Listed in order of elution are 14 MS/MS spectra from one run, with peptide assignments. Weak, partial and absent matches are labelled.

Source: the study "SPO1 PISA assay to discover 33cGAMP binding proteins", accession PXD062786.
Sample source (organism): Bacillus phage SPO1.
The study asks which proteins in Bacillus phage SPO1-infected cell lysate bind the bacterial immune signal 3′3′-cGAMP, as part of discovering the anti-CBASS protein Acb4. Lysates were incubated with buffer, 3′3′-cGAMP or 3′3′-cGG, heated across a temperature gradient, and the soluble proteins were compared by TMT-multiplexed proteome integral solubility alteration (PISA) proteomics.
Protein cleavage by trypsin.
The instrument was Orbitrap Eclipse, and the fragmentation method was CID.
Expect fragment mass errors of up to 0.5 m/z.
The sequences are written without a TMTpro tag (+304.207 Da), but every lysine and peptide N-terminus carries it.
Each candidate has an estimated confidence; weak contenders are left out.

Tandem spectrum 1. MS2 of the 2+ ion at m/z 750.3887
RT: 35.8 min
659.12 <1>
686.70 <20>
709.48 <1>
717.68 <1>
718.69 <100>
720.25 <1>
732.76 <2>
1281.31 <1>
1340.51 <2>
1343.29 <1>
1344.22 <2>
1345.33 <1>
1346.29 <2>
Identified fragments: none made
Proposed peptide: M[+15.9949]ESYAM[+15.9949]K
Confidence: tentative, 60%

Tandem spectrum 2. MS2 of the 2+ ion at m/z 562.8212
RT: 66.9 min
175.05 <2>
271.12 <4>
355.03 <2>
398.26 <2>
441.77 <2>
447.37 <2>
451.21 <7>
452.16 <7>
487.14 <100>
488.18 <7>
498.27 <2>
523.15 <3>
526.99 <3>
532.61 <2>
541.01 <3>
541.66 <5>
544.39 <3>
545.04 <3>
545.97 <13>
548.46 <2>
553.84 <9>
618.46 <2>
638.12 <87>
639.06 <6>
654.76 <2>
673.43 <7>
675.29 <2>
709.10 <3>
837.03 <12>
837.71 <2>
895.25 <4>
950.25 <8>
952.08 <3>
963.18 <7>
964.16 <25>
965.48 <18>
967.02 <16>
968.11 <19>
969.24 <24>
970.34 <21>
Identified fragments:
175.05	y(1) +R
487.14	y(4) +AQI
452.16	b(1) +F
523.15	b(2) +A
638.12	b(3) +D
709.10	b(4) +A
837.03	b(5) +Q
950.25	b(6) +I
271.12	y(2)-NH3
553.84	parent-H2O++
488.18	y(4) M+1
639.06	b(3) M+1
Proposed peptide: FADAQIR
Confidence: confident, 99%
Modified residues: only the fixed ones | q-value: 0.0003

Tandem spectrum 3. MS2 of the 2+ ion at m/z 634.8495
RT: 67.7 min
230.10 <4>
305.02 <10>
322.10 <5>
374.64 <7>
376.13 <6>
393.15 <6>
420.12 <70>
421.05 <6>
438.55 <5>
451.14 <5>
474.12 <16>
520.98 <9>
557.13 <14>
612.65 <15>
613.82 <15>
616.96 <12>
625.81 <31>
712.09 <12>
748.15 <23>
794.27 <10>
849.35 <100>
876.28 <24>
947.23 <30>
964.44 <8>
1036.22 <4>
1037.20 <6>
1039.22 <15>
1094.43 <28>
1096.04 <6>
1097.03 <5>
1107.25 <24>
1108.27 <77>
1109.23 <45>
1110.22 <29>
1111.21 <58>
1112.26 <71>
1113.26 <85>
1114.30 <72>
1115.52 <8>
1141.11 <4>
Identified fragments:
322.10	y(2) +FR
393.15	y(3) +A
374.64	y(6)++ +NLQ
849.35	y(7) +T
420.12	b(1) +D
876.28	b(5)
947.23	b(6) +A
1094.43	b(7) +F
305.02	y(2)-NH3
376.13	y(3)-NH3
520.98	b(2) or y(4)
616.96	b(3)-H2O or y(5)-NH3
748.15	y(6) or b(4)
625.81	parent-H2O++
421.05	b(1) M+1
Proposed peptide: DTNLQAFR
Confidence: confident, 98%
Modified residues: only the fixed ones | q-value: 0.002

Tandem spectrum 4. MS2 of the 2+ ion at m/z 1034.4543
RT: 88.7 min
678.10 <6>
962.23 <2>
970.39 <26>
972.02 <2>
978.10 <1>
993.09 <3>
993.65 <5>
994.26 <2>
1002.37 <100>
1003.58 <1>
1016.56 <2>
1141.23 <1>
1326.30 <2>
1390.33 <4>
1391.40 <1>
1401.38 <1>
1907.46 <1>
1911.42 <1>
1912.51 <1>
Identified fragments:
1390.33	y(10)
678.10	b(4)
1141.23	b(7) +NWY
1401.38	b(9) +M[+15.9949]L
1391.40	y(10) M+1
Proposed peptide: SGNDNWYM[+15.9949]LSM[+15.9949]EER
Confidence: fairly confident, 90%
Modified residues: oxidation on M8 and oxidation on M11 | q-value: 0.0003

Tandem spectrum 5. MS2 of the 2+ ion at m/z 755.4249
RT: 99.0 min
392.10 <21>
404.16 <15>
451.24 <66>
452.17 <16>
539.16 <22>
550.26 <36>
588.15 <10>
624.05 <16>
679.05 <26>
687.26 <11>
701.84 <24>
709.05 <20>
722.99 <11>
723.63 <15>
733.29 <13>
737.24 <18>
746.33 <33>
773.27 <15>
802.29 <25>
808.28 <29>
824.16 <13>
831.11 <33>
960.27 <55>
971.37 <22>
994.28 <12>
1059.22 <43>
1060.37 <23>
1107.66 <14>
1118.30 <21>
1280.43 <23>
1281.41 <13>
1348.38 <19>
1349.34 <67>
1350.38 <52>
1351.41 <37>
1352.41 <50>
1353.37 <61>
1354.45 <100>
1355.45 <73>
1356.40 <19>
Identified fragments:
451.24	y(1) +K
550.26	y(2) +V
808.28	y(4) +EE
971.37	y(5) +Y
1118.30	y(6) +F
392.10	b(1) +S
539.16	b(2) +F
831.11	b(4) +YE
960.27	b(5) +E
1059.22	b(6) +V
746.33	parent-H2O++
452.17	y(1) M+1
1060.37	b(6) M+1
Proposed peptide: SFYEEVK
Confidence: confident, 99%
Modified residues: only the fixed ones | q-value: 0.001

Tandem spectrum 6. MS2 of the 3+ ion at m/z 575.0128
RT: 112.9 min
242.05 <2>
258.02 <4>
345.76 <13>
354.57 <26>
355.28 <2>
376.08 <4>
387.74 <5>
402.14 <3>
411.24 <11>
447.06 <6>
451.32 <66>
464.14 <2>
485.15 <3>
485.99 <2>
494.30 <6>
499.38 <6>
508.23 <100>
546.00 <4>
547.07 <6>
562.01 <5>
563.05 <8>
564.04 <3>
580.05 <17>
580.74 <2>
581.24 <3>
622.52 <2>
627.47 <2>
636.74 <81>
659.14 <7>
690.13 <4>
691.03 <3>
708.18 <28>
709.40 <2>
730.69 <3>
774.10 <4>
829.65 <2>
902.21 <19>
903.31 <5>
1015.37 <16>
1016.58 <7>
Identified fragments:
580.05	y(2) +EK
708.18	y(3) +Q
354.57	y(3)++
411.24	y(4)++ +I
546.00	b(2) +LQ
659.14	b(3) +I
774.10	b(4) +D
902.21	b(5) +Q
451.32	b(5)++
1015.37	b(6) +I
508.23	b(6)++
636.74	b(8)++ +QE
562.01	y(2)-H2O
690.13	y(3)-H2O
903.31	b(5) M+1
Proposed peptide: LQIDQIQEK
Confidence: confident, 99%
Modified residues: only the fixed ones | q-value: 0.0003

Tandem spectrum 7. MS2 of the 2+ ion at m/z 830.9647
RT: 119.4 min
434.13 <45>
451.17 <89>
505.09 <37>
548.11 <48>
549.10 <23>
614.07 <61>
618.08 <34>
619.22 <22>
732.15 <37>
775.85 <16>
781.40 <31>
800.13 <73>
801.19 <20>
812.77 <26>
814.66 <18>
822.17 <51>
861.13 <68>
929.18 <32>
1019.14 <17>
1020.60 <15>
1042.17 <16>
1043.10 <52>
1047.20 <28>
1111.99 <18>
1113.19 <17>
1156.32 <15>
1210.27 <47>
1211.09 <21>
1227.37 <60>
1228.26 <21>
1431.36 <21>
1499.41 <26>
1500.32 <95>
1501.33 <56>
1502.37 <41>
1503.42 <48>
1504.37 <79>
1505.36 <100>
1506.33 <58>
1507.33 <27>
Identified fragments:
451.17	y(1) +K
614.07	y(2) +Y
800.13	y(3) +W
929.18	y(4) +E
1043.10	y(5) +N
1156.32	y(6) +L
1227.37	y(7) +A
505.09	b(2) +EA
618.08	b(3) +L
732.15	b(4) +N
861.13	b(5) +E
1047.20	b(6) +W
1210.27	b(7) +Y
801.19	y(3) M+1
1211.09	b(7) M+1
1228.26	y(7) M+1
Proposed peptide: EALNEWYK
Confidence: confident, 99%
Modified residues: only the fixed ones | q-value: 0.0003

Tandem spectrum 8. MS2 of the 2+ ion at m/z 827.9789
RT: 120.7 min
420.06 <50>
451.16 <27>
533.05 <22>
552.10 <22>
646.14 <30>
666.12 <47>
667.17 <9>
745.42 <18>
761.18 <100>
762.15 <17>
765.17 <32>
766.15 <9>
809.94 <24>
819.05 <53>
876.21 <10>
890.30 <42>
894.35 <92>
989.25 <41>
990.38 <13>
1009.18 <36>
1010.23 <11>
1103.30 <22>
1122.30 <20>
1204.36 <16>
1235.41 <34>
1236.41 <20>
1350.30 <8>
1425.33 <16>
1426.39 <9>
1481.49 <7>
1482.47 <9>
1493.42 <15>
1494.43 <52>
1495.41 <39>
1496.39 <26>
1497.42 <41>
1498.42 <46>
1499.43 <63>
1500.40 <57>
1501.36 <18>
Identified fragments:
451.16	y(1) +K
552.10	y(2) +T
666.12	y(3) +N
765.17	y(4) +V
894.35	y(5) +E
1009.18	y(6) +D
1122.30	y(7) +L
1235.41	y(8) +L
420.06	b(1) +D
533.05	b(2) +L
646.14	b(3) +L
761.18	b(4) +D
890.30	b(5) +E
989.25	b(6) +V
1103.30	b(7) +N
1204.36	b(8) +T
876.21	y(5)-H2O
819.05	parent-H2O++
667.17	y(3) M+1
762.15	b(4) M+1
766.15	y(4) M+1
990.38	b(6) M+1
1010.23	y(6) M+1
1236.41	y(8) M+1
Proposed peptide: DLLDEVNTK
Confidence: confident, 99%
Modified residues: only the fixed ones | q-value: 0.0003

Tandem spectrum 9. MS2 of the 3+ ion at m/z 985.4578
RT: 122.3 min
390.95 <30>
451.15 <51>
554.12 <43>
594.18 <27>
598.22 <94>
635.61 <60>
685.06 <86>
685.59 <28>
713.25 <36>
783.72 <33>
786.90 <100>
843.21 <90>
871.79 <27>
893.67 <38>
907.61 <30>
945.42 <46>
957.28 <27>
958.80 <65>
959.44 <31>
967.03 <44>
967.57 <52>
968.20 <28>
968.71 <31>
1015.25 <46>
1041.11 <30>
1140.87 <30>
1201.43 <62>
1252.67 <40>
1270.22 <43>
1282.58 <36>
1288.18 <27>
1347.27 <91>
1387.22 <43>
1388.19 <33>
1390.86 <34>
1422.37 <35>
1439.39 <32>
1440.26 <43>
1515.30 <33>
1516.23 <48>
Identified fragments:
390.95	y(3) +ESR
554.12	y(4) +Y
1439.39	y(12)
594.18	b(8)++
1288.18	b(9) +T
786.90	b(12)++ +VQG
843.21	b(13)++ +L
907.61	b(14)++ +Q
1015.25	b(16)++ +TN
1201.43	b(19)++ +DQE
1282.58	b(20)++ +Y
1347.27	b(21)++ +E
1390.86	b(22)++ +S
Proposed peptide: FSLGEM[+15.9949]DSTVQGLQTNDQEYESR
Confidence: fairly confident, 90%
Modified residues: oxidation on M6 | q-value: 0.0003

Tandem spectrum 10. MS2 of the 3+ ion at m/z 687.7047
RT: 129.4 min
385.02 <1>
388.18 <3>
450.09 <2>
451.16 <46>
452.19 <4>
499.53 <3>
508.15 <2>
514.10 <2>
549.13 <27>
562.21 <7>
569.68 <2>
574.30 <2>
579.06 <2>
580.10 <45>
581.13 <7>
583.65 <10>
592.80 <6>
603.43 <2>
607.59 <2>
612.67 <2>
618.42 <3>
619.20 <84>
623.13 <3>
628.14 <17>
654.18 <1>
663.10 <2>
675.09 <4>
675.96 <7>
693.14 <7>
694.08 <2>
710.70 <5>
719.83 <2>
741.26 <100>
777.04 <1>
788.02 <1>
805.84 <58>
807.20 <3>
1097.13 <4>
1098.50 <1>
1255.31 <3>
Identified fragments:
451.16	y(1) +K
580.10	y(2) +E
499.53	b(7)++
1097.13	b(8) +V
549.13	b(8)++
592.80	b(9)++ +S
1255.31	b(10) +A
628.14	b(10)++
741.26	b(12)++ +IL
805.84	b(13)++ +E
562.21	y(2)-H2O
583.65	b(9)-H2O++
619.20	b(10)-H2O++
452.19	y(1) M+1
581.13	y(2) M+1
Proposed peptide: DGM[+15.9949]STADVSAILEK
Confidence: confident, 99%
Modified residues: oxidation on M3 | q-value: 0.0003

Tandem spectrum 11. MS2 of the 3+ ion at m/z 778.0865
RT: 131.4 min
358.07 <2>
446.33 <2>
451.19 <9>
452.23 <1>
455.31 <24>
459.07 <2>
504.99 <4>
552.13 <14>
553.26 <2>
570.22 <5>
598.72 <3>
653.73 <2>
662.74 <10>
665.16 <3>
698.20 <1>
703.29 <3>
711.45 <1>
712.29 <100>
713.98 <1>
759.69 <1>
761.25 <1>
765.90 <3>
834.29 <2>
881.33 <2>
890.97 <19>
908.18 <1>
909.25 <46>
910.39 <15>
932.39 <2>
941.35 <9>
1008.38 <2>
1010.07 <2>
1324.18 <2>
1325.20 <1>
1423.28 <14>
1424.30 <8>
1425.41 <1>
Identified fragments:
451.19	y(1) +K
552.13	y(2) +T
665.16	y(3) +L
909.25	y(5) +PF
455.31	y(5)++
504.99	y(6)++ +V
1010.07	b(7)
570.22	b(8)++ +E
598.72	b(9)++ +G
1324.18	b(10) +Q
662.74	b(10)++
1423.28	b(11) +V
712.29	b(11)++
834.29	b(13)++ +PF
890.97	b(14)++ +L
941.35	b(15)++ +T
703.29	b(11)-H2O++
452.23	y(1) M+1
553.26	y(2) M+1
910.39	y(5) M+1
1325.20	b(10) M+1
1424.30	b(11) M+1
Proposed peptide: ESTSATEEGQVPFLTK
Confidence: fairly confident, 90%
Modified residues: only the fixed ones | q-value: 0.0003

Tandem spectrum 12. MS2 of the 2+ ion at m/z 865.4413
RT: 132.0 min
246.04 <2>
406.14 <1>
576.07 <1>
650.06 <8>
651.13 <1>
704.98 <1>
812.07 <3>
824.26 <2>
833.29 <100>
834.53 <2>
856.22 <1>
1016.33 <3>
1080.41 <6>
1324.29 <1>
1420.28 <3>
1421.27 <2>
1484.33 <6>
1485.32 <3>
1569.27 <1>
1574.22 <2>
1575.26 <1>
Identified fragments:
246.04	y(2) +AR
650.06	y(6)
576.07	b(3) +TVA
1080.41	b(7)
1484.33	b(11)
824.26	a(5)
651.13	y(6) M+1
1485.32	b(11) M+1
Proposed peptide: TVAEM[+15.9949]IDAFADAR
Confidence: fairly confident, 90%
Modified residues: oxidation on M5 | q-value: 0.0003

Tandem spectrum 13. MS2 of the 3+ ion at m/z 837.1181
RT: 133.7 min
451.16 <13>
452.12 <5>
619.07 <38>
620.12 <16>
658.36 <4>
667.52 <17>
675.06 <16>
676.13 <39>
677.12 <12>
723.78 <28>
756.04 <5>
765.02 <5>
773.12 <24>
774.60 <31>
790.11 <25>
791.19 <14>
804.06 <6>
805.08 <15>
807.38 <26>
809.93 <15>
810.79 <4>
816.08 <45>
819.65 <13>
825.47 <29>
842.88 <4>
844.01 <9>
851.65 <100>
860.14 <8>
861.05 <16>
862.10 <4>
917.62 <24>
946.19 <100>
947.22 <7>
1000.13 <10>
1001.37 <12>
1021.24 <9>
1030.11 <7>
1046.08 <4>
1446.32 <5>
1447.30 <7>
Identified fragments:
451.16	y(1) +K
619.07	y(3) +PA
676.13	y(4) +G
790.11	y(5) +N
861.05	y(6) +A
675.06	b(3) +EQL
1000.13	b(6) +PDI
667.52	b(9)++ +GEM[+15.9949]
1446.32	b(10) +I
723.78	b(10)++
774.60	b(11)++ +T
946.19	b(15)++
773.12	y(5)-NH3
765.02	b(11)-H2O++
816.08	b(12)-H2O++
917.62	y(15)++ or b(14)++
1021.24	b(17)-H2O++ or b(17)-NH3++
452.12	y(1) M+1
620.12	y(3) M+1
677.12	y(4) M+1
791.19	y(5) M+1
862.10	y(6) M+1
Proposed peptide: EQLPDIGEM[+15.9949]ITTANGPAK
Confidence: fairly confident, 90%
Modified residues: oxidation on M9 | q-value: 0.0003

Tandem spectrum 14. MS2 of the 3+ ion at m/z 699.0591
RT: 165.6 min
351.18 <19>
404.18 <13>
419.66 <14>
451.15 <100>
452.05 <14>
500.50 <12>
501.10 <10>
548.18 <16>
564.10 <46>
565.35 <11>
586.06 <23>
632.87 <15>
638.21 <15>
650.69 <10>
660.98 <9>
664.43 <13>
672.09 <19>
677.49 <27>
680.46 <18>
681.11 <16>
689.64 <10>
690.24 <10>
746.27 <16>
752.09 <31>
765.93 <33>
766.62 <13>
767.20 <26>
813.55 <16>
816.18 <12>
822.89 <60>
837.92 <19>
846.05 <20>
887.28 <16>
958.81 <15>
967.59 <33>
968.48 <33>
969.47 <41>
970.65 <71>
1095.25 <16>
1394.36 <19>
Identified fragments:
451.15	y(1) +K
564.10	y(2) +L
351.18	y(3)++ +H
816.18	y(4) +D
887.28	y(5) +A
500.50	y(6)++ +I
565.35	y(7)++ +E
846.05	y(12)++
404.18	b(1) +V
638.21	b(3) +YA
767.20	b(4) +E
1095.25	b(7) +AQE
548.18	b(7)++
1394.36	b(10) +IAD
765.93	b(11)++ +H
822.89	b(12)++ +L
419.66	b(5)++ or y(8)+++
452.05	y(1) M+1
Proposed peptide: VYAEAQEIADHLK
Confidence: confident, 99%
Modified residues: only the fixed ones | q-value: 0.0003